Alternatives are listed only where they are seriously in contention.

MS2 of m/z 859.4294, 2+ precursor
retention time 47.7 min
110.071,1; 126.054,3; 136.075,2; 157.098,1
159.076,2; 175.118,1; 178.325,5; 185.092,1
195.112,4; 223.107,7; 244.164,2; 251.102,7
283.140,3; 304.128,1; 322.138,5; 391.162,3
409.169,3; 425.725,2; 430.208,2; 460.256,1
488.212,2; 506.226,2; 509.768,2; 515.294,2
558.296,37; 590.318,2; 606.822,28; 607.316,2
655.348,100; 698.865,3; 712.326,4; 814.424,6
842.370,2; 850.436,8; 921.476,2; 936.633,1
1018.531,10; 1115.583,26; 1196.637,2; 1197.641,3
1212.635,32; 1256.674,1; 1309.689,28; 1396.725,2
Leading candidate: SYASPPPPAPYSQLSR
Match probability: 99%
Formula: C78H116N20O24 | Calculated monoisotopic mass: 1716.8471 Da | Mass error: -1.7 ppm | Share of listed intensity explained: 89% | Cleavages seen: 10 of 15 | Source protein: BRO domain-containing protein 1 (FGENESH: predicted gene_11.201, A0A0K3CJJ8) | Residues: 870-885 | Organism: Rhodotorula toruloides | Observed mass: 1716.844 Da | Stretches of unproven order: S1-Y2, P10-Y11, S12-S15
Fragment ions:
mz,ion
136.075,imm(Y)
157.098,SP-CO internal
159.076,AS internal
175.118,y1
185.092,SP internal
195.112,PP internal
223.107,a2
251.102,b2
304.128,b3-H2O
322.138,b3
391.162,b4-H2O
409.169,b4
460.256,PPPPA internal
488.212,b5-H2O
506.226,b5
509.768,y9(2+)
558.296,y10(2+)
590.318,y5
606.822,y11(2+)
655.348,y12(2+)
698.865,y13(2+)
850.436,y7
921.476,y8
1018.531,y9
1115.583,y10
1212.635,y11
1309.689,y12
1396.725,y13

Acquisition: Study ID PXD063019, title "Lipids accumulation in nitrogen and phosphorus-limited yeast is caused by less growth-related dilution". Species listed for the study: Yarrowia lipolytica and Rhodotorula toruloides. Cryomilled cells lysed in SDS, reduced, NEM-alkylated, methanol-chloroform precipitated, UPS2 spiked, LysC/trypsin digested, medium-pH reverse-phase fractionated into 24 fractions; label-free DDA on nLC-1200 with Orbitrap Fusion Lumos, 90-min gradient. Sample details: strain: IFO0880; material: cells; method: label-free data-dependent acquisition, Orbitrap Fusion Lumos. Cleavage enzyme: trypsin. Acquired with HCD fragmentation.